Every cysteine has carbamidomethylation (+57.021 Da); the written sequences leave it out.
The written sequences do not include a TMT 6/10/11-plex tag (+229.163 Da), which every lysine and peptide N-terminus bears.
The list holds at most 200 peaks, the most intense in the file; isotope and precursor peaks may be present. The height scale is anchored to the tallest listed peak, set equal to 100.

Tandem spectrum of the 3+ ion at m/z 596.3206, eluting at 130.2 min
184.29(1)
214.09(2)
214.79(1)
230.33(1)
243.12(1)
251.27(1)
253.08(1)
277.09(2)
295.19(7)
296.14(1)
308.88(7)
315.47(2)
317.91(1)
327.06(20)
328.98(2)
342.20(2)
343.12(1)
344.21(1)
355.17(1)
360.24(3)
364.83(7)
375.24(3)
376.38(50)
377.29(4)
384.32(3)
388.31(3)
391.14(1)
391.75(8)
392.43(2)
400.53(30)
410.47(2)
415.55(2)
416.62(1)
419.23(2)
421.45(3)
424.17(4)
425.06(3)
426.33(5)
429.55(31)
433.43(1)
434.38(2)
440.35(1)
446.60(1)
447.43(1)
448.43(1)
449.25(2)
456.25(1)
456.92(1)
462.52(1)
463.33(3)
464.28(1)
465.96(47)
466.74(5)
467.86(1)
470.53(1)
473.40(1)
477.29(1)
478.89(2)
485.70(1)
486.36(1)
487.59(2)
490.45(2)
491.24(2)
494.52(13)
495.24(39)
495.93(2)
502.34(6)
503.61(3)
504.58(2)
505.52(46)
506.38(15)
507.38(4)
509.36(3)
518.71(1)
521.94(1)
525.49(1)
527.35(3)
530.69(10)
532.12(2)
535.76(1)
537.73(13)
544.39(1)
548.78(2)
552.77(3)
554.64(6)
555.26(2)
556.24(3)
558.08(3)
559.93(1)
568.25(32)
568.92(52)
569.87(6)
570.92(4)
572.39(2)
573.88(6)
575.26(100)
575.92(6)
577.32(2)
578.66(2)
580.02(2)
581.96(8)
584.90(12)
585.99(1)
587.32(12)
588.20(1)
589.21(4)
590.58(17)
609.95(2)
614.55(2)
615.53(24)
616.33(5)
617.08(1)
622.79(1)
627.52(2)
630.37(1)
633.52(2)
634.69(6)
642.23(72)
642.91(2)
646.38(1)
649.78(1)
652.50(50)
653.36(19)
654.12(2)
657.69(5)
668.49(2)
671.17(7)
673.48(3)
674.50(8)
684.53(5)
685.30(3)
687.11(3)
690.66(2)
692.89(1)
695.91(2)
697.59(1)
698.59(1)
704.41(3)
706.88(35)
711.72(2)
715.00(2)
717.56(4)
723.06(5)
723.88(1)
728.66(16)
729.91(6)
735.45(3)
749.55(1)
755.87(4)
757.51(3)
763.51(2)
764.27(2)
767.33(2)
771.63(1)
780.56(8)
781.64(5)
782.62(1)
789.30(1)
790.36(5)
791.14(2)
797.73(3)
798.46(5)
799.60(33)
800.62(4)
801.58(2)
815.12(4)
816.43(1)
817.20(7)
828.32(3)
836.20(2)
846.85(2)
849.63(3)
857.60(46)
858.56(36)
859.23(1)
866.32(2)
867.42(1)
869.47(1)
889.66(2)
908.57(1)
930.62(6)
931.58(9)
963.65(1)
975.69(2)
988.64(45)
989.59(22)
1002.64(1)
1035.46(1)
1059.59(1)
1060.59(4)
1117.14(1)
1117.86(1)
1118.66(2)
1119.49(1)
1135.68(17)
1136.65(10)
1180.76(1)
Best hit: NTGIIEMFM[+15.9949]EK (prob. 99%)
Calculated monoisotopic mass: 1785.9411 Da
Source protein: Myomesin-1 (Myom1, Q62234)
Taxon: Mus musculus
Peak assignments: b9++ 642.23 | y1 376.38 | y3 652.50 | y5++ 465.96 | b6 857.60 | y2 505.52 | b7 988.64 | b7++ 495.24 | y4 799.60 | b8++ 568.25 | b6++ 429.55 | y4++ 400.53 | b4 615.53 | b7 13C 989.59 | y3++ 327.06 | y3 13C 653.36 | precursor-H2O+++ 590.58 | b8 1135.68 | b5 728.66 | y2 13C 506.38 | y6++ 530.69 | b8 13C 1136.65 | y5 930.62 | b3 502.34 | b4 13C 616.33 | y1 13C 377.29 | y4 13C 800.62

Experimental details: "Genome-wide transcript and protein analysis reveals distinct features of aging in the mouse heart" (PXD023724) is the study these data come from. In terms of species, the sample is from Mus musculus. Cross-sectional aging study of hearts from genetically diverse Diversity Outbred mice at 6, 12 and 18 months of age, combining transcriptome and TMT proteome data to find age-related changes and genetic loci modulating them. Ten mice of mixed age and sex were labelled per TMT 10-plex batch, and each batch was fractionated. Conditions of this sample: strain: Diversity Outbred; material: heart; mixed in run: 10 mice of ages 6, 12 and 18 months, both sexes. Digestion: trypsin. The instrument in this experiment was Orbitrap Fusion; ions were fragmented by CID. Low-resolution MS/MS; allow 0.5 m/z on fragment masses.